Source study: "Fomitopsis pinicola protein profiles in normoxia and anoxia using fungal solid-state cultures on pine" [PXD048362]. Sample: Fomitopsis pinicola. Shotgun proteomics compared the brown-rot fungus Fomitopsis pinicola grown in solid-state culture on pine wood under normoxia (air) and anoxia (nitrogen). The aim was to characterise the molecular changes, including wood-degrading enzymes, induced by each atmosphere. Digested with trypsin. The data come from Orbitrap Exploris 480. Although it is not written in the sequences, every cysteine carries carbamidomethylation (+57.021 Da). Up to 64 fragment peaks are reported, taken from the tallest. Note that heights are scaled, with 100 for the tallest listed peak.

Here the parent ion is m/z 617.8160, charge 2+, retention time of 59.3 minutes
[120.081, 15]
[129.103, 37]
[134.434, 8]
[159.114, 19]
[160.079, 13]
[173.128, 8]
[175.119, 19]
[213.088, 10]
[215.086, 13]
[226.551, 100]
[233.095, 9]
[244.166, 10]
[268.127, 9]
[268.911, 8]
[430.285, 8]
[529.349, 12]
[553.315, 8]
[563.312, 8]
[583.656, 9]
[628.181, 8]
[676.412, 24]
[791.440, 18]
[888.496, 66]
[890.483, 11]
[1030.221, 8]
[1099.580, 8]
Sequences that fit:
1) MTNPDFVALAR (prob. 0.99)
Modifications: none
Calculated mass: 1233.6176 Da
Precursor error: -0.1 ppm
Bonds covered: 7 of 10
Residues whose order the peaks leave open: M1-T2, A8-A10
Peak labels: F immonium = 120.08, y1 = 175.12, b2-H2O = 215.09, b2 = 233.10, y4 = 430.29, y5 = 529.35, y6 = 676.41, y7 = 791.44, y8 = 888.50